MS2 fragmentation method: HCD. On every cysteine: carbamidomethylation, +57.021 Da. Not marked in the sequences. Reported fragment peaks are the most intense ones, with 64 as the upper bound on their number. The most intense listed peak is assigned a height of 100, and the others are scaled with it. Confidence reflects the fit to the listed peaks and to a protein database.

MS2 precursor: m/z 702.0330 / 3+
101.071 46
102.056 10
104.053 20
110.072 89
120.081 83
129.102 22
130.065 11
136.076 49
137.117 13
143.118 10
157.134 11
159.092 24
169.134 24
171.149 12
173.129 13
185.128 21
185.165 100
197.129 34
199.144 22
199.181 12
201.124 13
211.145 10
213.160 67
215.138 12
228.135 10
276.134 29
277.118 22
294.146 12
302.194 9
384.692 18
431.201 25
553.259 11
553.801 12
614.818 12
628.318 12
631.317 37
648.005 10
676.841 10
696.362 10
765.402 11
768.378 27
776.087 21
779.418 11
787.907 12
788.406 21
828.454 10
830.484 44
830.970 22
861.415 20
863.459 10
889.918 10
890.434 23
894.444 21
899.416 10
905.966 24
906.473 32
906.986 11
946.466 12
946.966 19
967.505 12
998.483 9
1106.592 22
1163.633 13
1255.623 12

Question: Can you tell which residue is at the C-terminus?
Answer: That is phenylalanine (F).

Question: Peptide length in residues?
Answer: 18 amino acid residues.

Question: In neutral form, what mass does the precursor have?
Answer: With 1.00728 as the proton mass, (m/z − 1.00728) × 3 = 2103.077 Da.

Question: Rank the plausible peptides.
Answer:
1. LVIGHNMLLDVMHTVHQF - secure, 99%

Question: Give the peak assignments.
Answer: 294.146: y2, 431.201: y3, 631.317: y5, 768.378: y6, 384.692: y6++, 899.416: y7, 998.483: y8, 861.415: y14++, 889.918: y15++, 946.466: y16++, 213.160: b2, 765.402: b7, 1106.592: b10, 553.801: b10++, 787.907: b14++, 905.966: b16++, 276.134: y2-H2O, 277.118: y2-NH3, 185.165: a2, 696.362: precursor-NH3+++, 173.129: TV-CO internal, 201.124: TV internal, 101.071: imm(Q), 104.053: imm(M), 110.072: imm(H), 120.081: imm(F), 788.406: b14++ isotope, 906.473: b16++ isotope, 946.966: y16++ isotope